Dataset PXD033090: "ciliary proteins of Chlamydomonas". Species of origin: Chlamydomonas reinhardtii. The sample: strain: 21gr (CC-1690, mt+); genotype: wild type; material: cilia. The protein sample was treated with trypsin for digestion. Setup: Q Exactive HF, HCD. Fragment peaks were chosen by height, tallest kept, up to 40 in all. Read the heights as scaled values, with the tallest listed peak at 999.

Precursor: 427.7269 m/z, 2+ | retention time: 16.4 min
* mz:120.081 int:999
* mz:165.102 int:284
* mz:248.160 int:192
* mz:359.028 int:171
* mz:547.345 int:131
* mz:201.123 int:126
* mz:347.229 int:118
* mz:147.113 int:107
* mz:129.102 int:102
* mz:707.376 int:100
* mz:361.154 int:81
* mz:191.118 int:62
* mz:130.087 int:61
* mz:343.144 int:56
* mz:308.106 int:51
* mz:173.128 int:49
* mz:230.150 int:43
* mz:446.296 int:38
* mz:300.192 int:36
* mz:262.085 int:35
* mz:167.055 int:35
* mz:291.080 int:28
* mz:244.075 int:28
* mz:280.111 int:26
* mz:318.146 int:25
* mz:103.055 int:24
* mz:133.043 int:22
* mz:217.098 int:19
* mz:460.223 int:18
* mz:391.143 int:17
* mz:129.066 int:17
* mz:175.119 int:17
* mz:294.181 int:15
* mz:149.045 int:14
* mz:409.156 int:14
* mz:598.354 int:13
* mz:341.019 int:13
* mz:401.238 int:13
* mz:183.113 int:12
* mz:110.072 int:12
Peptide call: FC(cam)TVVTK
Certainty: 0.99
Modified residues: carbamidomethylation on C2; Theoretical neutral mass: 853.4368 Da; Mass error: +2.9 ppm; Backbone bonds with an ion: 6 of 6; Measured neutral mass: 853.439 Da
Matched peaks:
120.08 → imm F
129.10 → y1-18
130.09 → y1-17
133.04 → imm C(cam)
147.11 → y1
173.13 → internal TV-28
183.11 → internal TV-18
201.12 → internal TV
230.15 → y2-18
244.08 → internal C(cam)T-18
248.16 → y2
262.09 → internal C(cam)T
280.11 → a2
300.19 → internal TVV
308.11 → b2
343.14 → internal C(cam)TV-18
347.23 → y3
361.15 → internal C(cam)TV
391.14 → b3-18
401.24 → internal TVVT
409.16 → b3
446.30 → y4
460.22 → internal C(cam)TVV
547.35 → y5
707.38 → y6